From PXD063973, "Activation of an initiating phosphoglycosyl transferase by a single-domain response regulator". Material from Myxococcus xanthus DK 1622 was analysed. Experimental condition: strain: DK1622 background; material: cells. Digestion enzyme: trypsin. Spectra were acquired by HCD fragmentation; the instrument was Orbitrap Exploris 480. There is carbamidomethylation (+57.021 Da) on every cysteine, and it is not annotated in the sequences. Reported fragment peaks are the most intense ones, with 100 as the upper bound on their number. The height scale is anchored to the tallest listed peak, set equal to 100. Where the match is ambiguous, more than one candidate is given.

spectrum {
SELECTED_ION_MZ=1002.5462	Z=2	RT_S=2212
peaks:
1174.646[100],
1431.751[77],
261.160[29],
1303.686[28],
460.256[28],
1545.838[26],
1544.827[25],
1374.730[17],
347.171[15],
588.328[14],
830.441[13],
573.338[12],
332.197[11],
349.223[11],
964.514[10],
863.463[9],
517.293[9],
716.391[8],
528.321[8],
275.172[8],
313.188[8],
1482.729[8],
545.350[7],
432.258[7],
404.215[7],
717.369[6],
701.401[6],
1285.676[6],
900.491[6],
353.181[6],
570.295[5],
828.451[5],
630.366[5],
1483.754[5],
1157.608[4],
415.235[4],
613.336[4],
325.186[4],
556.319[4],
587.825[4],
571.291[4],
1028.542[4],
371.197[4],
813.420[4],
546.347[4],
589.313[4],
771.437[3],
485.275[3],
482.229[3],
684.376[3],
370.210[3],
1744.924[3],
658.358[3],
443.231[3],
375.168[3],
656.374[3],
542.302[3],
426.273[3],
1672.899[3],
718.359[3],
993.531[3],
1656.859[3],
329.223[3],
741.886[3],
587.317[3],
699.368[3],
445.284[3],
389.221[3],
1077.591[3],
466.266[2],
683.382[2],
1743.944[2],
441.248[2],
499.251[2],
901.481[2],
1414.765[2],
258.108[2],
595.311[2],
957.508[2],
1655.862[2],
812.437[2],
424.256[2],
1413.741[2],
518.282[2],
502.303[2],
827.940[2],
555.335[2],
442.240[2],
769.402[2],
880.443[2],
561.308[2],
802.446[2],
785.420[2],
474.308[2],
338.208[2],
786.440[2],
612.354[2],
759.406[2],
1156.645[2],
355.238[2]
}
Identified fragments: 258.108 -> int. GAE, 261.160 -> b2, 275.172 -> y3, 313.188 -> int. AQL, 332.197 -> b3, 347.171 -> int. FAQ, 370.210 -> int. AQLG, 404.215 -> y4, 432.258 -> a4, 442.240 -> b4-H2O, 443.231 -> b4-NH3, 460.256 -> b4, 517.293 -> y5, 555.335 -> b5-H2O, 556.319 -> b5-NH3, 573.338 -> b5, 587.317 -> int. PLTFQ, 587.825 -> y11 2+, 588.328 -> y6, 612.354 -> b6-H2O, 613.336 -> b6-NH3, 630.366 -> b6, 658.358 -> int. PLTFQA, 683.382 -> b7-H2O, 684.376 -> b7-NH3, 699.368 -> y7-NH3, 701.401 -> b7, 716.391 -> y7, 802.446 -> a8, 812.437 -> b8-H2O, 813.420 -> b8-NH3, 827.940 -> y16-H2O 2+, 828.451 -> y16-NH3 2+, 830.441 -> b8, 863.463 -> y8, 964.514 -> y9, 993.531 -> precursor-H2O 2+, 1077.591 -> y10, 1156.645 -> y11-H2O, 1157.608 -> y11-NH3, 1174.646 -> y11, 1285.676 -> y12-H2O, 1303.686 -> y12, 1374.730 -> y13, 1413.741 -> y14-H2O, 1431.751 -> y14, 1544.827 -> y15, 1545.838 -> y15 isotope, 1655.862 -> y16-NH3, 1656.859 -> y16-NH3 isotope, 1672.899 -> y16, 1743.944 -> y17
Putative IDs: {"LFAQLGAEPLTFQALEGAK": "firm"}
Modifications: none
Molecular formula: C93H146N22O27
Precursor error: +2.5 ppm
Bond coverage: 15 of 18
Source protein: Methionine--tRNA ligase (metG, Q1D8K2)
Position in protein: 502-520
Taxon: Myxococcus xanthus
Neutral mass: 2003.078 Da
Stretches of unproven order: L1-F2, G17-K19